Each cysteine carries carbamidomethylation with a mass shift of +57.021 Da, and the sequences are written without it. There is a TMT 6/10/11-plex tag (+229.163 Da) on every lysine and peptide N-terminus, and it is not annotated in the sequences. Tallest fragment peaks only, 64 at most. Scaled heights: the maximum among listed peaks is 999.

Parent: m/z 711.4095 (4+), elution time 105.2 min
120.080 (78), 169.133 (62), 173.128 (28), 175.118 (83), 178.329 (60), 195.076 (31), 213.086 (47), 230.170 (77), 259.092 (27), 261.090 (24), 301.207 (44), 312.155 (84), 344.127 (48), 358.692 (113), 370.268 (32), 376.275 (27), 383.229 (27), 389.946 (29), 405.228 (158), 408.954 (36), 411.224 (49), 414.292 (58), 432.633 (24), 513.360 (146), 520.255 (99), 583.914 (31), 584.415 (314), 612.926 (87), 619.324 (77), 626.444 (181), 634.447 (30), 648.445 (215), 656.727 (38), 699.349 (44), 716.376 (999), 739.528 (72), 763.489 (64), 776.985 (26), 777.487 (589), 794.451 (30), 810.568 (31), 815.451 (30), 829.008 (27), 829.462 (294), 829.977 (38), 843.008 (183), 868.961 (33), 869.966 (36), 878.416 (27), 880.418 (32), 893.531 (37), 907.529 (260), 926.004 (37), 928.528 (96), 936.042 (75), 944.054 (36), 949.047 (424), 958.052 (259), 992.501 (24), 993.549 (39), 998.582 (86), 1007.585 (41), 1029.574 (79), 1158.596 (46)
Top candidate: ALVILAKGAEEMETVIPVDVMR, 99%
Error: -0.9 ppm; Intensity explained: 81%; Bond coverage: 19 of 21; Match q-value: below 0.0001; From protein: Parkinson disease protein 7 (PARK7, Q99497); Residues: 6-27; Precursor neutral mass: 2841.609 Da; Order taken from the database: V20-M21
Peak identities:
mz,ion
175.118,y1+
230.170,whole tag
259.092,EE internal
261.090,EM internal
301.207,b1+
312.155,PVD internal
358.692,y6++
405.228,y3+
411.224,PVDV internal
414.292,b2+
513.360,b3+
520.255,y4+
584.415,b7++
612.926,b8++
619.324,y5+
626.444,b4+
648.445,b9++
699.349,y6-NH3+
716.376,y6+
739.528,b5+
777.487,b11++
810.568,b6+
829.462,y7+
843.008,b12++
907.529,b13++
928.528,y8+
949.047,b14-H2O++
958.052,b14++
998.582,b15-H2O++
1007.585,b15++
1029.574,y9+

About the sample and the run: Sample species: Homo sapiens. Recorded for this sample: material: cultured cells. Digestion of the proteins employed trypsin. Instrument: Orbitrap Fusion Lumos, HCD.